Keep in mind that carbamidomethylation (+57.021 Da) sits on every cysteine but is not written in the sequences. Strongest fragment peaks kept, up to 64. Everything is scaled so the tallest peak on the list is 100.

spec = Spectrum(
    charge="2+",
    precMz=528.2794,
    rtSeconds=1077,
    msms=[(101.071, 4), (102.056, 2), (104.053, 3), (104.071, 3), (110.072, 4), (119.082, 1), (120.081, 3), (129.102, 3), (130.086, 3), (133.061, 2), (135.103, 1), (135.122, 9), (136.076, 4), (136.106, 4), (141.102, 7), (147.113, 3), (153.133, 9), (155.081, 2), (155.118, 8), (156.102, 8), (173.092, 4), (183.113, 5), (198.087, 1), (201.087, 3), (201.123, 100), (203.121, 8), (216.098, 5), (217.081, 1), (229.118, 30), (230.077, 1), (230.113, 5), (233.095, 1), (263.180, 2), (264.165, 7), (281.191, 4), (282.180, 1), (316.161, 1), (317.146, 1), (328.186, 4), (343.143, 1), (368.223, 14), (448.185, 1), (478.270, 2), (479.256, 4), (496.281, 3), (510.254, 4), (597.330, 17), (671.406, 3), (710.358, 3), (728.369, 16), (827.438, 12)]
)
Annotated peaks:
- 153.133: y1 +K[+6.0201]
- 281.191: y2 +Q
- 368.223: y3 +S
- 496.281: y4 +Q
- 597.330: y5 +T
- 728.369: y6 +M
- 827.438: y7 +V
- 229.118: b2 +DI
- 328.186: b3 +V
- 135.122: y1-H2O
- 136.106: y1-NH3
- 263.180: y2-H2O
- 264.165: y2-NH3
- 478.270: y4-H2O
- 479.256: y4-NH3
- 710.358: y6-H2O
- 201.123: a2
- 198.087: int QS-H2O
- 216.098: int QS
- 230.113: int TQ
- 233.095: int MT
- 317.146: int TQS
- 448.185: int MTQS
- 101.071: imm(Q)
- 104.053: imm(M)
Best match: DIVMTQSQK[+6.0201]
Certainty: confident
Mods: a heavy SILAC label on K9 | Elemental formula: C37[13C]6H76N12O16S | Calculated mass: 1054.5424 Da | Mass error: +1.7 ppm | Cleavages seen: 7 of 8 | Order not shown by the fragments: D1-I2

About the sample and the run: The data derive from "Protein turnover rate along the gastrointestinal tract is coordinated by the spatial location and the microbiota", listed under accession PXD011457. Derived from Mus musculus. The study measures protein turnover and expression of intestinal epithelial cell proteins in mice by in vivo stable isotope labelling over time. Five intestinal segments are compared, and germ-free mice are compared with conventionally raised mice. Experimental condition: treatment: germ-free. The enzyme used for digestion was trypsin. These are HCD spectra.